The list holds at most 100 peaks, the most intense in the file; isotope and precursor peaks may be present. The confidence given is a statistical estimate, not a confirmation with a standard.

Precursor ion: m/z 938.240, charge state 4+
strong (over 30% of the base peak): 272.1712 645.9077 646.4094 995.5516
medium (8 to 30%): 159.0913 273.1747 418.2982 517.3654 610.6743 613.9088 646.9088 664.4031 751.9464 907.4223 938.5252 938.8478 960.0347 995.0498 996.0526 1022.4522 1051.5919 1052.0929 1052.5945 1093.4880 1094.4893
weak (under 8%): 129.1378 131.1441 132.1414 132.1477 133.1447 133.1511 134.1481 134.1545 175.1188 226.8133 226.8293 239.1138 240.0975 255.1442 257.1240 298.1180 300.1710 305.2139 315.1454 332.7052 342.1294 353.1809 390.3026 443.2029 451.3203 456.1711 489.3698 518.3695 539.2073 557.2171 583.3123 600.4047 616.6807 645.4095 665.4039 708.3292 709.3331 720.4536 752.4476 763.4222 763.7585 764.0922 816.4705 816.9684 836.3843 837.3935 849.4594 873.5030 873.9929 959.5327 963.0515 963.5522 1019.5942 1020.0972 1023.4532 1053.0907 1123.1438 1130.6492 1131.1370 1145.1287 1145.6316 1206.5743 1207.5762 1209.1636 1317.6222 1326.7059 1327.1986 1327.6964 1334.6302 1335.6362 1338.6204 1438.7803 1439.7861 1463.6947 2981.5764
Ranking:
1. (tmtpro)-IVM(ox)PPK(tmtpro)PDENTAALWQQLADAQSSFDPR: 0.99
Elemental formula: C154[13C]14H263N39[15N]4O51S; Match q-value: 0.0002; Precursor neutral mass: 3748.931 Da
Identified fragments: 175.1188 is y1; 272.1712 is y2; 708.3292 is y6; 836.3843 is y7; 907.4223 is y8; 1022.4522 is y9; 1093.4880 is y10; 1206.5743 is y11; 1334.6302 is y12; 418.2982 is b1; 517.3654 is b2; 664.4031 is b3; 645.9077 is b6²⁺; 751.9464 is b8²⁺; 816.4705 is b9²⁺; 959.5327 is b12²⁺; 995.0498 is b13²⁺; 1051.5919 is b14²⁺; 255.1442 is y2-NH3; 600.4047 is b3-CH4SO; 390.3026 is a1; 489.3698 is a2; 257.1240 is int. QQ; 300.1710 is int. LW; 315.1454 is int. WQ; 342.1294 is int. PDE; 443.2029 is int. WQQ; 456.1711 is int. PDEN; 557.2171 is int. PDENT; 159.0913 is immonium W; 305.2139 is tag ion; 129.1378 is reporter ion; 131.1441 is reporter ion; 132.1414 is reporter ion; 132.1477 is reporter ion; 133.1447 is reporter ion; 133.1511 is reporter ion; 134.1481 is reporter ion; 134.1545 is reporter ion; 273.1747 is y2 isotope; 518.3695 is b2 isotope; 646.4094 is b6²⁺ isotope; 646.9088 is b6²⁺ 2nd isotope; 665.4039 is b3 isotope; 709.3331 is y6 isotope; 752.4476 is b8²⁺ isotope; 816.9684 is b9²⁺ isotope; 837.3935 is y7 isotope; 960.0347 is b12²⁺ isotope; 995.5516 is b13²⁺ isotope; 996.0526 is b13²⁺ 2nd isotope; 1023.4532 is y9 isotope; 1052.0929 is b14²⁺ isotope; 1052.5945 is b14²⁺ 2nd isotope; 1053.0907 is b14²⁺ 3rd isotope; 1094.4893 is y10 isotope; 1207.5762 is y11 isotope; 1335.6362 is y12 isotope

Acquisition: The protease used was trypsin. The mass spectrometer used for acquisition was Orbitrap Fusion Lumos.